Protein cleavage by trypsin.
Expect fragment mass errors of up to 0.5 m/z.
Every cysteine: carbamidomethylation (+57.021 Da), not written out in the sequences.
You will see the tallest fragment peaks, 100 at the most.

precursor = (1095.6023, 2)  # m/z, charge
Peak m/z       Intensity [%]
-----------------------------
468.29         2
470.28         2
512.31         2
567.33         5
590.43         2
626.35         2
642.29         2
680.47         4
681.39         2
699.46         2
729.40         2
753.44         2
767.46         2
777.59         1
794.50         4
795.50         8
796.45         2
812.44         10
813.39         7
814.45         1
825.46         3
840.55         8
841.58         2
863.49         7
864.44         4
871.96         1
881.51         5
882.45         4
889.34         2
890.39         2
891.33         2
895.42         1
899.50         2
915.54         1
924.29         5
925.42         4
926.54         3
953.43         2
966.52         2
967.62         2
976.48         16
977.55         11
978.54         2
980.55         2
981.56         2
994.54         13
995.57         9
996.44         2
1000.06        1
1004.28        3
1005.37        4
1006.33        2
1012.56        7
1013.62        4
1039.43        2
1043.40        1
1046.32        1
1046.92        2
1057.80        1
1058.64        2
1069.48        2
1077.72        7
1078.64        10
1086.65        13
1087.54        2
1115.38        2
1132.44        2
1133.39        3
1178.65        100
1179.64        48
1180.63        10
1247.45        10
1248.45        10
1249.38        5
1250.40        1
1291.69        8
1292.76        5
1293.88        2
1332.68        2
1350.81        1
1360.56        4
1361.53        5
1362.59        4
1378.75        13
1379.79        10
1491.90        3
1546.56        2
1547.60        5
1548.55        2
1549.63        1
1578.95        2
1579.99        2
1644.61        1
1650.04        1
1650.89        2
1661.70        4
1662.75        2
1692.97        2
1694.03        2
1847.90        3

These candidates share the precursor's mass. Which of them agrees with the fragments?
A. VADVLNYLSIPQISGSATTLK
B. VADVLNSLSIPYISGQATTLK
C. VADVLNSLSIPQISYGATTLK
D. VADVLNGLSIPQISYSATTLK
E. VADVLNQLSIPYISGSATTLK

The peptide is VADVLNSLSIPQISYGATTLK (C).

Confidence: very high, 99%
Annotation: 753.44 is y7, 794.50 is b8-18, 795.50 is b8-17, 796.45 is b8-17 iso1, 812.44 is b8, 840.55 is y8, 841.58 is y8 iso1, 881.51 is b9-18, 899.50 is b9, 953.43 is y9, 994.54 is b10-18, 1012.56 is b10, 1013.62 is b10 iso1, 1086.65 is precursor-18(2+), 1178.65 is y11, 1179.64 is y11 iso1, 1291.69 is y12, 1292.76 is y12 iso1, 1378.75 is y13, 1379.79 is y13 iso1, 1491.90 is y14